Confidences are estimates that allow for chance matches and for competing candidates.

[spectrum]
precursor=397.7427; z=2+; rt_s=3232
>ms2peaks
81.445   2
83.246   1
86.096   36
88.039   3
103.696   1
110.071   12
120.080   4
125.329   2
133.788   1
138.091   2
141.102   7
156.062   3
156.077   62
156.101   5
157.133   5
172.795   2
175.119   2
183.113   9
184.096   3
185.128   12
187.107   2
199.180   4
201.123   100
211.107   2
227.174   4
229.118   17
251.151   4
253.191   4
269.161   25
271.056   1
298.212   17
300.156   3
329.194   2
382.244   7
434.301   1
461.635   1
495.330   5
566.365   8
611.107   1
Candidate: DLALLIH
Confidence: 50%
Lower-ranked matches: DLALIIH, 50%
The sequence fits with Ile and with Leu.
Ion assignments for the first candidate: y1+ at 156.077 | y2+ at 269.161 | y3+ at 382.244 | y4+ at 495.330 | y5+ at 566.365 | b2+ at 229.118 | b3+ at 300.156 | y2-H2O+ at 251.151 | b2-H2O+ at 211.107 | a1+ at 88.039 | a2+ at 201.123 | internal-LA-CO at 157.133 | internal-LA at 185.128 | internal-LL-CO at 199.180 | internal-LL at 227.174 | internal-LAL at 298.212 | immonium L/I at 86.096 | immonium H at 110.071

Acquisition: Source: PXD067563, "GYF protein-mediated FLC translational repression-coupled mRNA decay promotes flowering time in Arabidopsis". The sample derives from Arabidopsis thaliana. Sample details: material: seedlings; time: 1 week old; genotype: wild type; treatment: GFP-Trap pull-down; extract: GFP-Trap immunoprecipitate, on-bead digest. Cleaved with trypsin. Instrument: Orbitrap Eclipse (fragmentation by HCD).